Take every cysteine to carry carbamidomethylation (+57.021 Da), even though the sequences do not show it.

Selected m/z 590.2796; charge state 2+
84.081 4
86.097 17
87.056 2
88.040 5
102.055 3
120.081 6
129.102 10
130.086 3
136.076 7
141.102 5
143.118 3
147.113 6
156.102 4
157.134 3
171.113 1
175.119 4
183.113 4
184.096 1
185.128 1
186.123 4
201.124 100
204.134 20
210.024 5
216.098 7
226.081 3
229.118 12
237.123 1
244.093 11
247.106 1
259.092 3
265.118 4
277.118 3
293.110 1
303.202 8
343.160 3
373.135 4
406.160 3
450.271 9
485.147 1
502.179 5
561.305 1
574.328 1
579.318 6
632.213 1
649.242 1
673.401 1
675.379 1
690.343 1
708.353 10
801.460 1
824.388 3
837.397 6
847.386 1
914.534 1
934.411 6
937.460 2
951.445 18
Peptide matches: {"DINEEEFVGK": 0.99}
Mods: none
Mass error: -0.8 ppm
Explained intensity: 82%
Cleavages seen: 8 of 9
Specificity: one end was not made by the enzyme
Stretches of unproven order: D1-I2
Annotated peaks: a_2 at 201.12; y_2 at 204.13; y_8 at 951.45; immonium L/I at 86.10; b_2 at 229.12; int. NE at 244.09; y_1-H2O at 129.10; y_6 at 708.35; y_4 at 450.27; y_3 at 303.20; int. NE-CO at 216.10; y_5 at 579.32; y_7 at 837.40; immonium F at 120.08; y_8-NH3 at 934.41; y_1 at 147.11; int. NEEE at 502.18; a_1 at 88.04; y_2-H2O at 186.12; immonium K-NH3 at 84.08; int. NEE at 373.14; int. EEF at 406.16; b_3 at 343.16; int. NE-H2O at 226.08; y_1-NH3 at 130.09; immonium E at 102.06; int. EF at 277.12; int. EE at 259.09; immonium N at 87.06; y_6-H2O at 690.34; y_5-H2O at 561.31

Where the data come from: The sample was taken from Verticillium dahliae JR2. Sample conditions: strain: JR2; material: mycelium; medium: simulated xylem medium; time: 2 days; extract: GFP pull-down eluate. Digestion of the proteins employed trypsin. The experiment used Q Exactive HF as its mass spectrometer. The software merged each recognised isotope cluster into one peak at charge 1.